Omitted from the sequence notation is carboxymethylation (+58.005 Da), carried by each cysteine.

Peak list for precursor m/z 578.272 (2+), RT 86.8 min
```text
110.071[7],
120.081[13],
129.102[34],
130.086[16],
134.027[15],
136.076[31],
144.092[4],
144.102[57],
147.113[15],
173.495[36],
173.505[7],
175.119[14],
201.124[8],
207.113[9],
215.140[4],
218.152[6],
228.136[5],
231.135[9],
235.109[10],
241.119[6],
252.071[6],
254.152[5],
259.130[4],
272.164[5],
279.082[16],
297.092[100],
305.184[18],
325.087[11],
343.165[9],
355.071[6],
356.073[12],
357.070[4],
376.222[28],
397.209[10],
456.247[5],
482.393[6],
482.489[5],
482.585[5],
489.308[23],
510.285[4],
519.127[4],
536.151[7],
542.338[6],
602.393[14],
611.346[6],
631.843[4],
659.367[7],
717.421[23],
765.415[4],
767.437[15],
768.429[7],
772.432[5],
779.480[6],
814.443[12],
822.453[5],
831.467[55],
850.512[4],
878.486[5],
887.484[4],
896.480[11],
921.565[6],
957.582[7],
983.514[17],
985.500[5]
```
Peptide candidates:
  CYNDLLASAK	confident, 99%
Molecular formula: C49H78N12O18S
Monoisotopic mass: 1154.5278 Da
Share of listed intensity explained: 53%
Cleavages seen: 8 of 9
Organism: Homo sapiens
Precursor neutral mass: 1154.529 Da
Residues whose order the peaks leave open: C1-Y2
Ions assigned: 147.113 y1 | 218.152 y2 | 305.184 y3 | 376.222 y4 | 489.308 y5 | 602.393 y6 | 717.421 y7 | 831.467 y8 | 325.087 b2 | 129.102 y1-H2O | 130.086 y1-NH3 | 201.124 y2-NH3 | 814.443 y8-NH3 | 536.151 b4-H2O | 134.027 a1 | 297.092 a2 | 254.152 internal LAS-H2O | 272.164 internal LAS | 343.165 internal NDL | 456.247 internal NDLL | 136.076 imm. Y

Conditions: The biological source of the sample is Homo sapiens. Recorded for this sample: material: immortalized podocytes, streptavidin pulldown; treatment: BioID bait Cdc42; genotype: wild type. Proteolysis: trypsin. The instrument in this experiment was Orbitrap Fusion.